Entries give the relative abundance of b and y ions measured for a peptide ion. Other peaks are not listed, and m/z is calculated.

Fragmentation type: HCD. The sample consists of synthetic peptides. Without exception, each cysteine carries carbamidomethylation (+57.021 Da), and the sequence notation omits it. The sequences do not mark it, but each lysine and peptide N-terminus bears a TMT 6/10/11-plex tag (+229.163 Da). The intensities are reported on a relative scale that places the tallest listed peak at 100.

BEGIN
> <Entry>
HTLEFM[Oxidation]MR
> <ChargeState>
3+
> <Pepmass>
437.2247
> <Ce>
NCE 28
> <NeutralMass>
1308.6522
175.1190	14 = y1
184.1182	15 = b1++
227.1011	1 = y3++
234.6420	48 = b2++
291.1841	18 = b3++
300.6353	12 = y4++
306.1594	19 = y2
355.7054	43 = b4++
367.2291	77 = b1
421.6986	3 = y6++
429.2396	8 = b5++
453.1948	25 = y3
468.2768	100 = b2
502.7573	3 = b6++
581.3608	19 = b3
600.2632	63 = y4
710.4034	17 = b4
729.3058	84 = y5
842.3899	9 = y6
943.4376	1 = y7
END

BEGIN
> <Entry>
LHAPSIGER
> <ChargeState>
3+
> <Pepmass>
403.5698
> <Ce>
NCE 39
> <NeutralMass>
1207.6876
175.1190	39 = y1
240.6602	25 = b2++
304.1616	1 = y2
329.6796	2 = y6++
343.2543	100 = b1
361.1830	16 = y3
474.2671	17 = y4
480.3132	48 = b2
551.3503	10 = b3
561.2991	49 = y5
658.3519	23 = y6
729.3890	2 = y7
END

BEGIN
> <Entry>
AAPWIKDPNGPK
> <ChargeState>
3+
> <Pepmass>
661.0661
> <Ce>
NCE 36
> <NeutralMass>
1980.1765
301.2073	20 = b1
371.2265	3 = y5++
372.2444	29 = b2
376.2757	4 = y1
469.2972	1 = b3
473.3285	9 = y2
530.3500	15 = y3
563.3629	9 = b6++
607.3689	5 = y7++
620.8763	100 = b7++
644.3929	5 = y4
655.3765	19 = b4
663.9109	4 = y8++
726.4242	5 = b9++
741.4457	81 = y5
754.9349	3 = b10++
756.9506	1 = y9++
768.4606	5 = b5
805.4769	21 = y10++
840.9955	7 = y11++
856.4726	7 = y6
1213.7305	3 = y7
1240.7454	7 = b7
1451.8411	1 = b9
END

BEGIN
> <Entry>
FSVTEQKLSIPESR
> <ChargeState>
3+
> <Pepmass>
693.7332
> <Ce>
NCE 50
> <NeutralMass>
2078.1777
175.1190	58 = y1
262.1510	100 = y2
377.2386	41 = b1
391.1936	3 = y3
464.2707	58 = b2
488.2463	38 = y4
563.3391	29 = b3
601.3304	9 = y5
639.8765	12 = b7++
664.3867	21 = b4
688.3624	11 = y6
696.4186	4 = b8++
739.9346	1 = b9++
793.4293	20 = b5
801.4465	8 = y7
921.4879	17 = b6
END

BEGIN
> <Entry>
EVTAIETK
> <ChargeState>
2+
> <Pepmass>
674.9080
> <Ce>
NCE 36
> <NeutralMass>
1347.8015
359.2128	100 = b1
376.2757	52 = y1
458.2812	59 = b2
477.3234	61 = y2
559.3289	48 = b3
606.3660	58 = y3
630.3660	66 = b4
719.4501	35 = y4
743.4501	41 = b5
790.4872	34 = y5
872.4927	52 = b6
891.5349	59 = y6
973.5403	10 = b7
990.6033	38 = y7
END

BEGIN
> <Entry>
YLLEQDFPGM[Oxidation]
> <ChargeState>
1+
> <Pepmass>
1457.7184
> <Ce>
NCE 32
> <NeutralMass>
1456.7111
320.1275	6 = y3
393.2336	14 = b1
467.1959	2 = y4
506.3176	21 = b2
619.4017	20 = b3
748.4443	27 = b4
876.5028	15 = b5
991.5298	100 = b6
1138.5981	36 = b7
1235.6510	2 = b8
1292.6724	3 = b9
END

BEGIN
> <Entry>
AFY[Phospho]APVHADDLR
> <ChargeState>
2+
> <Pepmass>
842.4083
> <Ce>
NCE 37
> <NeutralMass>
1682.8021
175.1190	51 = y1
288.2030	100 = y2
301.2073	23 = b1
403.2299	14 = y3
448.2757	13 = b2
518.2569	4 = y4
548.2650	4 = b7++
589.2940	6 = y5
691.3054	14 = b3
698.8104	11 = b10++
726.3529	12 = y6
762.3425	17 = b4
859.3953	3 = b5
922.4741	12 = y8
958.4637	13 = b6
993.5112	6 = y9
1281.5867	4 = b9
1383.6093	4 = y11
1396.6136	6 = b10
END

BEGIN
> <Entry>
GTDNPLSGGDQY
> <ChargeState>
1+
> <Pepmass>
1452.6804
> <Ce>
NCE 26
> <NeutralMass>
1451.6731
287.1917	1 = b1
388.2393	3 = b2
503.2663	74 = b3
617.3092	50 = b4
626.2416	4 = y6
714.3620	10 = b5
827.4460	56 = b6
836.3785	28 = y8
914.4781	53 = b7
950.4214	12 = y9
971.4995	21 = b8
1028.5210	15 = b9
1143.5480	100 = b10
1166.4960	1 = y11
1271.6066	41 = b11
END

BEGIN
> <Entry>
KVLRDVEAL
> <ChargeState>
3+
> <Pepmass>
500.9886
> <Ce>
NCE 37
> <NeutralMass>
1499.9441
132.1019	85 = y1
203.1390	48 = y2
294.2177	18 = b1++
343.7519	24 = b2++
400.2939	27 = b3++
478.3445	6 = b4++
535.8580	48 = b5++
585.3922	12 = b6++
649.9135	100 = b7++
685.4320	24 = b8++
702.3781	3 = y6
815.4622	6 = y7
914.5306	9 = y8
END

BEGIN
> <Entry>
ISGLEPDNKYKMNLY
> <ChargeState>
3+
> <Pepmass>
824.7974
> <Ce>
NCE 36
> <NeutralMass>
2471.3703
182.0812	8 = y1
295.1652	3 = y2
343.2543	100 = b1
430.2863	40 = b2
487.3078	43 = b3
600.3918	46 = b4
706.9111	14 = b9++
709.4175	8 = y7++
729.4344	92 = b5
766.4390	88 = y8++
788.4427	11 = b10++
823.9525	2 = y9++
826.4872	3 = b6
872.4788	47 = y10++
897.5065	16 = y5
937.0001	4 = y11++
941.5141	46 = b7
967.0717	2 = b11++
993.5422	3 = y12++
1022.0529	6 = y13++
1055.5570	7 = b8
1060.5698	13 = y6
1065.5690	18 = y14++
END

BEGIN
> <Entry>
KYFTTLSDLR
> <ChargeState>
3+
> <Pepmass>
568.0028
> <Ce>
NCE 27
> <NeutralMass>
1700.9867
175.1190	4 = y1
288.2030	88 = y2
294.2177	2 = b1++
375.7494	2 = b2++
449.2836	3 = b3++
499.8074	3 = b4++
550.3312	4 = b5++
606.8733	4 = b6++
650.3893	2 = b7++
707.9028	100 = b8++
764.4448	2 = b9++
END